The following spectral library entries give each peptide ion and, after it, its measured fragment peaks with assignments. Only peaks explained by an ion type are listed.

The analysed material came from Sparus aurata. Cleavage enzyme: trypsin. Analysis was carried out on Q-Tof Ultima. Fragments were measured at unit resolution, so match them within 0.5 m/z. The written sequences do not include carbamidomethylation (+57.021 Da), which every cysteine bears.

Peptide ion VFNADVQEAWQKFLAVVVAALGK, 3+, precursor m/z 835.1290
219.15 (I=100) = a2
459.31 (I=73) = y5
317.23 (I=72) = y3
558.37 (I=69) = y6
827.55 (I=61) = y9
1215.80 (I=58) = y12
1087.73 (I=56) = y11
388.27 (I=53) = y4
657.44 (I=52) = y7
247.15 (I=51) = b2
361.19 (I=44) = b3
756.52 (I=40) = y8
940.64 (I=32) = y10
559.37 (I=32) = y6 isotope
774.44 (I=31) = b7
204.14 (I=28) = y2
333.17 (I=28) = a3
529.26 (I=25) = b5-H2O
329.14 (I=25) = y7²⁺
186.10 (I=23) = y2-H2O
658.44 (I=22) = y7 isotope
460.29 (I=18) = y5 isotope
Match probability: 99%